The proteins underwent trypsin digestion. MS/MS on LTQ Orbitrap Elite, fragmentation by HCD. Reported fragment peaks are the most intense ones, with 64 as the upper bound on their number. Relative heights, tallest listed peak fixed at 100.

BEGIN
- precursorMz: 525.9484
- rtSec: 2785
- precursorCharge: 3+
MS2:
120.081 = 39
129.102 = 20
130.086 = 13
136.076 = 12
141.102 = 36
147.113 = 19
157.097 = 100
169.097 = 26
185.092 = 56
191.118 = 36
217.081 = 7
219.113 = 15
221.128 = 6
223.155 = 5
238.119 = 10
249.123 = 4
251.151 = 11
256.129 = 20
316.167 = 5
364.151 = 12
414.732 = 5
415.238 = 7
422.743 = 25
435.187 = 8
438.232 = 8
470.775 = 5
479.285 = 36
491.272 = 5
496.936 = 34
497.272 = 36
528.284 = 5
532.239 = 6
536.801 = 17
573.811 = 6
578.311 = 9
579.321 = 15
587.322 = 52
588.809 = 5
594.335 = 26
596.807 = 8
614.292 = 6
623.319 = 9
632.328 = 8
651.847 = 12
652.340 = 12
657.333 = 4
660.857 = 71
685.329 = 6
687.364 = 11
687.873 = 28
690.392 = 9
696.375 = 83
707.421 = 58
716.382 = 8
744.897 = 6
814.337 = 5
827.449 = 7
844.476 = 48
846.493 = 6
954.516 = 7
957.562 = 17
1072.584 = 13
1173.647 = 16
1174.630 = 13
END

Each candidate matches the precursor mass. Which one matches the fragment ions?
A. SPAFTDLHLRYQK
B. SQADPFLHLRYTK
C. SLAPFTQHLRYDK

The peptide is SPAFTDLHLRYQK (A).

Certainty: 0.99
Marked peaks: 157.097: a2; 696.375: y11²⁺; 660.857: y10²⁺; 707.421: y5; 185.092: b2; 587.322: y9²⁺; 844.476: y6; 120.081: imm(F); 191.118: AF-CO internal; 497.272: y12³⁺ isotope; 141.102: PA-CO internal; 479.285: y7²⁺; 496.936: y12³⁺; 169.097: PA internal; 594.335: y4; 422.743: y6²⁺; 256.129: b3; 129.102: y1-H2O; 147.113: y1; 536.801: y8²⁺; 957.562: y7; 1173.647: y9; 219.113: AF internal; 130.086: y1-NH3; 1072.584: y8; 364.151: FTD internal; 652.340: y10-NH3²⁺; 651.847: y10-H2O²⁺; 136.076: imm(Y); 687.364: y11-H2O²⁺; 251.151: LH internal; 238.119: b3-H2O; 690.392: y5-NH3; 578.311: y9-H2O²⁺; 435.187: AFTD internal; 438.232: y3; 217.081: TD internal; 827.449: y6-NH3; 744.897: y12²⁺; 532.239: PAFTD internal; 221.128: FT-CO internal; 316.167: PAF internal; 470.775: y7-NH3²⁺; 528.284: y8-NH3²⁺; 223.155: LH-CO internal; 249.123: FT internal